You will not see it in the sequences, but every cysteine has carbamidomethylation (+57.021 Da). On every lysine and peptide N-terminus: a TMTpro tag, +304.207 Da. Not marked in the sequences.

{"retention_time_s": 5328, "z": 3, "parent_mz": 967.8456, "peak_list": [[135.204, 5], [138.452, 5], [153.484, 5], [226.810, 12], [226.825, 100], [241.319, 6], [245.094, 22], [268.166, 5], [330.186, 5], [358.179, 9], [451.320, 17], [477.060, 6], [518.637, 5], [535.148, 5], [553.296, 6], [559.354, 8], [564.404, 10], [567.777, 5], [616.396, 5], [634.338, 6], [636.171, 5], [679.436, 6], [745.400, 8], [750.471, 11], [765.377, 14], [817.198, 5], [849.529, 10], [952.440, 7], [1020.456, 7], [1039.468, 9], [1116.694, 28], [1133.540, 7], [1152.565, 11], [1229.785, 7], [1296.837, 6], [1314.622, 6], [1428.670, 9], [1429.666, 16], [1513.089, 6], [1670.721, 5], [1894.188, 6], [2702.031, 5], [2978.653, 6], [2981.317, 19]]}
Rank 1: DDVMGESLYNPM(ox)LPGIVADLK - 0.99
PTMs: oxidation on M12; Formula: C116[13C]14H211N25[15N]4O40S2; Theoretical neutral mass: 2900.5161 Da; Share of listed intensity explained: 38%; Bond coverage: 11 of 20; Observed mass: 2900.515 Da; Order taken from the database: D1-V3, G5-Y9, P11-M12, P14-I16
Peak identities: 1116.69 -> y8 | 451.32 -> y1 | 1429.67 -> b10 isotope | 765.38 -> b4 | 750.47 -> y4 | 564.40 -> y2 | 849.53 -> y5 | 1428.67 -> b10 | 358.18 -> internal PM(ox)L | 1133.54 -> b8-H2O | 1229.79 -> y9 | 1020.46 -> b7-H2O | 634.34 -> b3 | 679.44 -> y3 | 553.30 -> internal PGIVAD | 1314.62 -> b9 | 268.17 -> internal LPG

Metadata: Digestion enzyme: trypsin. Acquisition was done on Orbitrap Fusion Lumos.